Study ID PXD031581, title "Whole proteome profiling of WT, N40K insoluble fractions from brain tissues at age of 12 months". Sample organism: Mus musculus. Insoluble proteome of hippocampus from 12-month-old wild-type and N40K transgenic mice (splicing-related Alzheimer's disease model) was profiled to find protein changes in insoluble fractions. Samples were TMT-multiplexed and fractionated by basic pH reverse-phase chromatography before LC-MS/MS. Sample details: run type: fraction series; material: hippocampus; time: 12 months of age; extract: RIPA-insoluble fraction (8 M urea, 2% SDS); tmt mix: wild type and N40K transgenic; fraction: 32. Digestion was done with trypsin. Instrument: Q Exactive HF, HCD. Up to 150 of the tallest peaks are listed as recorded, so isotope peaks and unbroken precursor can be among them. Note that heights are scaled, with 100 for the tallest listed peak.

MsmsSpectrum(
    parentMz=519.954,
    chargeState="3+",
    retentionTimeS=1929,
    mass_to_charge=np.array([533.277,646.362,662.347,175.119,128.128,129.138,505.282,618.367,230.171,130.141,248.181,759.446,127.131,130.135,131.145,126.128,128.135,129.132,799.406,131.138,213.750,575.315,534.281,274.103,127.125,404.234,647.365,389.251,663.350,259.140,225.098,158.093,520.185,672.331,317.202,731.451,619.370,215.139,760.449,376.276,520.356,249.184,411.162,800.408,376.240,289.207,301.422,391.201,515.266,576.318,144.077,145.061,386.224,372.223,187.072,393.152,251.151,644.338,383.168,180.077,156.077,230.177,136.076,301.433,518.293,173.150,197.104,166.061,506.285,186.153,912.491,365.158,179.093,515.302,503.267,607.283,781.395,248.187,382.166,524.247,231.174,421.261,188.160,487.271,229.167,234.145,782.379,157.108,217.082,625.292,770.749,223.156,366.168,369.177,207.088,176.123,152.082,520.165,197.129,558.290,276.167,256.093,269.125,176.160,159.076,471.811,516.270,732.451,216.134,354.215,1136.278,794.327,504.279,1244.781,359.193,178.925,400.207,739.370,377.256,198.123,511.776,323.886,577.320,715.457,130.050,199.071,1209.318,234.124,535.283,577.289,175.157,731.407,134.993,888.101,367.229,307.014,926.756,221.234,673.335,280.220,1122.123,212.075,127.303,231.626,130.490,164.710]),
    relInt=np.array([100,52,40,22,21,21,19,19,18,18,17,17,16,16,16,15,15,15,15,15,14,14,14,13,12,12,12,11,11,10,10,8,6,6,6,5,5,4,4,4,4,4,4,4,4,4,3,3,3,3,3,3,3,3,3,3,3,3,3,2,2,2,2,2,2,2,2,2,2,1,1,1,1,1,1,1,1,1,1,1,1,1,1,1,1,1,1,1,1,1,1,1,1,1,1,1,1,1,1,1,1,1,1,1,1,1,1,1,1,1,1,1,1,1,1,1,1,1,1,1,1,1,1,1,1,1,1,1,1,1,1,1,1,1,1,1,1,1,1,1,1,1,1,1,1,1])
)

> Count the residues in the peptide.
Number of residues: 12.

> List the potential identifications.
{"(tmt)-SSELIHSGELTR": "99%"}

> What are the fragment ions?
reporter 126.128 | reporter 127.125 | reporter 127.131 | reporter 128.128 | reporter 128.135 | reporter 129.132 | reporter 129.138 | reporter 130.135 | reporter 130.141 | reporter 131.138 | reporter 131.145 | int SG 145.061 | y1-H2O+ 157.108 | y1-NH3+ 158.093 | int GE-CO 159.076 | y1+ 175.119 | y1+ isotope 176.123 | int GE 187.072 | int HS-CO 197.104 | int LT-H2O 197.129 | int SE-H2O 199.071 | int HS-H2O 207.088 | int LT 215.139 | int SE 217.082 | int IH-CO 223.156 | int HS 225.098 | whole tag 230.171 | whole tag isotope 231.174 | int IH 251.151 | int SGE-H2O 256.093 | y2-NH3+ 259.140 | int SGE 274.103 | y2+ 276.167 | a1+ 289.207 | b1+ 317.202 | y3-NH3+ 372.223 | a2+ 376.240 | b2-H2O+ 386.224 | y3+ 389.251 | y7-H2O++ 391.201 | y7++ 400.207 | b2+ 404.234 | int HSGE 411.162 | a3+ 505.282 | a3+ isotope 506.285 | b8-H2O++ 511.776 | b3-H2O+ 515.266 | b3-H2O+ isotope 516.270 | y4+ 518.293 | b3+ 533.277 | b3+ isotope 534.281 | b3+ 2nd isotope 535.283 | y5-NH3+ 558.290 | y5+ 575.315 | y5+ isotope 576.318 | y5+ 2nd isotope 577.320 | a4+ 618.367 | a4+ isotope 619.370 | y6-H2O+ 644.338 | b4+ 646.362 | b4+ isotope 647.365 | y6+ 662.347 | y6+ isotope 663.350 | a5+ 731.451 | a5+ isotope 732.451 | b5+ 759.446 | b5+ isotope 760.449 | y7-H2O+ 781.395 | y7-NH3+ 782.379 | y7+ 799.406 | y7+ isotope 800.408 | y8+ 912.491

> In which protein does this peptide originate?
Rho guanine nucleotide exchange factor 4 (Arhgef4, Q7TNR9), residues 291 to 302.

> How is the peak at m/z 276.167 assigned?
The peak at m/z 276.167 is assigned to y2+, which represents the last 2 residues (TR), charge 1+.